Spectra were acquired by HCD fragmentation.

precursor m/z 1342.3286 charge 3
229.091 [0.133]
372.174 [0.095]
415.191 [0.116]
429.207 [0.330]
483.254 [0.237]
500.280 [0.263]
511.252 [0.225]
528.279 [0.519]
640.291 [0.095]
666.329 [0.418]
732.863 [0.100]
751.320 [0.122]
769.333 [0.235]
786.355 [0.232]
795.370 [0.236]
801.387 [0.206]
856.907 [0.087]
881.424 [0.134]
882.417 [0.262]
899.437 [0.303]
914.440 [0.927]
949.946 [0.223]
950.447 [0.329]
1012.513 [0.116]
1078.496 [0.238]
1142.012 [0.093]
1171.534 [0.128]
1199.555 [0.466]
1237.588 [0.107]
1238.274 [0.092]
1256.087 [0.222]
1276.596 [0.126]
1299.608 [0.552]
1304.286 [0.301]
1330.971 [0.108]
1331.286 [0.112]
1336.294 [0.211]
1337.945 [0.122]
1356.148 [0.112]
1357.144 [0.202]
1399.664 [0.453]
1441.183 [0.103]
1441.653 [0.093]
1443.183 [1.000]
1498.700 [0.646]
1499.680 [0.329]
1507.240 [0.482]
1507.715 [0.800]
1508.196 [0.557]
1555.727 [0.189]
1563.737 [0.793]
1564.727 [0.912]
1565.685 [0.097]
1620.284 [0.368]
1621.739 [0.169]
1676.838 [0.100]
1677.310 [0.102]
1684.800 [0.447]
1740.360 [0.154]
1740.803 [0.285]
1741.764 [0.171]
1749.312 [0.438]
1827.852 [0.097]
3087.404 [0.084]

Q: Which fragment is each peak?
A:
int NN 229.091
int EEL 372.174
int SNNV 415.191
b4 429.207
a5 500.280
b5-17 511.252
b5 528.279
b6-17 640.291
y5 666.329
y12^2 732.863
b7-17 769.333
b7 786.355
y6 795.370
y13^2 801.387
y14-18^2 856.907
b8-18 881.424
b8-17 882.417
b8 899.437
y15^2 914.440
y16^2 949.946
y16^2 M+1 950.447
b9 1012.513
y18^2 1078.496
y21^2 1199.555
y33^3 1237.588
y22^2 1256.087
y23^2 1299.608
prec-18^3 1336.294
y24^2 1356.148
y25^2 1399.664
y26^2 1443.183
y27-17^2 1498.700
y27^2 1507.240
y28^2 1563.737
y29^2 1620.284
y30^2 1684.800
b32-17^2 1740.360
y31-17^2 1740.803
y31^2 1749.312
y15 1827.852

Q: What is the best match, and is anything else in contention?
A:
1. LSNNVEELLQSSLSLGGQEQAPEHKQEQGVEHRQEP (99%)